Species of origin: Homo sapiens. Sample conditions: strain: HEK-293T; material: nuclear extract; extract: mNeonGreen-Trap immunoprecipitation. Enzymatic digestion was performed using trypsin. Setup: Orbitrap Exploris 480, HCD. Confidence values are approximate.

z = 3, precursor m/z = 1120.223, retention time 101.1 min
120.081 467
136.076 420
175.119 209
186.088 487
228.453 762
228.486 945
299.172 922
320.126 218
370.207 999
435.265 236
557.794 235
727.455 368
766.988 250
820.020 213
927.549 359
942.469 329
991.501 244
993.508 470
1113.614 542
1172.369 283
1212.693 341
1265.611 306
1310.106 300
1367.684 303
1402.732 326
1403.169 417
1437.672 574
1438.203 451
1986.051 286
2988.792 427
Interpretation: NALAIAANCCQSITPDEFHFVADSLPLLTQR (90%)
Chemical formula: C147H232N40O46S2 | Calculated mass: 3357.6486 Da | Matched intensity: 40% | Protein: E3 ubiquitin-protein ligase TRIP12 (TRIP12, Q14669) | Residues: 580-610 | Measured neutral mass: 3357.647 Da | Order not fixed by the main ion series: N1-A2, I5-A6, A7-F20, A22-D23, S24-L25, P26-Q30
Explained peaks: 120.081 [immonium F], 175.119 [y1], 186.088 [b2], 299.172 [b3], 370.207 [b4], 727.455 [y6], 927.549 [y8], 1113.614 [y10], 1212.693 [y11], 1403.169 [y25^2+]